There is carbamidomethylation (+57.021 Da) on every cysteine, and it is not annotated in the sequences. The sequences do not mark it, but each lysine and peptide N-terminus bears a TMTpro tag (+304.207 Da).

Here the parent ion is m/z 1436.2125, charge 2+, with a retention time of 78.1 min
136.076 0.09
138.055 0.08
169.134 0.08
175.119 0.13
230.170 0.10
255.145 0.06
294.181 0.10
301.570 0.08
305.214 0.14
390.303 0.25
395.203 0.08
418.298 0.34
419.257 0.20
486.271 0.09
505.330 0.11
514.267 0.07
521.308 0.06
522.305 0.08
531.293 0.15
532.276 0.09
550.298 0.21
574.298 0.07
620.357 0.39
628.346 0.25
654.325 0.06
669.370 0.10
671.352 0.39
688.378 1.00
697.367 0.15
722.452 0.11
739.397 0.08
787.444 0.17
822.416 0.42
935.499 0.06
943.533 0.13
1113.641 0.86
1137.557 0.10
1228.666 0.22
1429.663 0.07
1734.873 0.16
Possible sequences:
#1 ISDSDISDYEVDDGIGVVPPVGYR 0.99
Mods: only the fixed ones; Formula: C120[13C]7H196N28[15N]2O45; Calculated monoisotopic mass: 2870.4146 Da; Precursor mass error: -1.5 ppm; Share of listed intensity explained: 73%; Bonds covered: 14 of 23; Measured neutral mass: 2870.410 Da; Order taken from the database: S4-D5, S7-D8, Y9-E10, V11-D12, G14-I15, G16-V17, P19-V21, G22-Y23
Peak labels: 136.076 immonium Y, 175.119 y1, 294.181 internal VPP, 305.214 whole tag, 390.303 a1, 395.203 y3, 418.298 b1, 505.330 b2, 514.267 internal PPVGY, 574.298 y5-NH3, 620.357 b3, 671.352 y6-NH3, 688.378 y6, 787.444 y7, 822.416 b5, 935.499 b6, 943.533 y9, 1113.641 y11, 1137.557 b8, 1228.666 y12, 1429.663 b10, 1734.873 y16

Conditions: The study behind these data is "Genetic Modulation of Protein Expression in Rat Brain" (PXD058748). Organism(s): Rattus norvegicus. Experimental condition: material: whole brain. Protein cleavage by trypsin. Recorded with HCD fragmentation (instrument: Orbitrap Fusion).